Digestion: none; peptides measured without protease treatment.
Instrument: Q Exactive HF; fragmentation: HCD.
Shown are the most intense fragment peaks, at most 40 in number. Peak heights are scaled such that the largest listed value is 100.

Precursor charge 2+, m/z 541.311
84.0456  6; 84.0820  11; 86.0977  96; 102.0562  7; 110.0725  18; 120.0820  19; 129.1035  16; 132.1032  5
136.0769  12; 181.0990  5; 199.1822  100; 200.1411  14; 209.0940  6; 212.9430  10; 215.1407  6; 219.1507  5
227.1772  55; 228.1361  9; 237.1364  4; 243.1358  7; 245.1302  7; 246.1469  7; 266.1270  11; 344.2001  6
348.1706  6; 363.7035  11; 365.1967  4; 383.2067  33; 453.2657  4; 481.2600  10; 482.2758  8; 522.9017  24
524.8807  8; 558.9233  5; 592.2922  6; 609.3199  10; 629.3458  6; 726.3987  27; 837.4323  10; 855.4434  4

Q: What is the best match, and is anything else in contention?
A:
1) LLEPFVHQV (prob. 0.99)

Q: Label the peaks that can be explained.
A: 84.0456 -> immonium E-H2O, 86.0977 -> immonium L/I, 102.0562 -> immonium E, 110.0725 -> immonium H, 120.0820 -> immonium F, 199.1822 -> a2, 215.1407 -> internal-LE-CO, 227.1772 -> b2, 228.1361 -> y2-H2O, 237.1364 -> internal-VH, 243.1358 -> internal-LE, 245.1302 -> internal-PF, 246.1469 -> y2, 266.1270 -> internal-HQ, 344.2001 -> internal-PFV, 363.7035 -> y6++, 365.1967 -> y3-H2O, 383.2067 -> y3, 481.2600 -> internal-PFVH, 482.2758 -> y4, 609.3199 -> internal-PFVHQ, 629.3458 -> y5, 726.3987 -> y6, 837.4323 -> y7-H2O, 855.4434 -> y7

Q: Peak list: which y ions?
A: y2, y3, y4, y5, y6 and y7.

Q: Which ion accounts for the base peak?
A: The identity of the m/z 199.1822 peak is a2: the first 2 residues (LL), charge 1+, minus CO.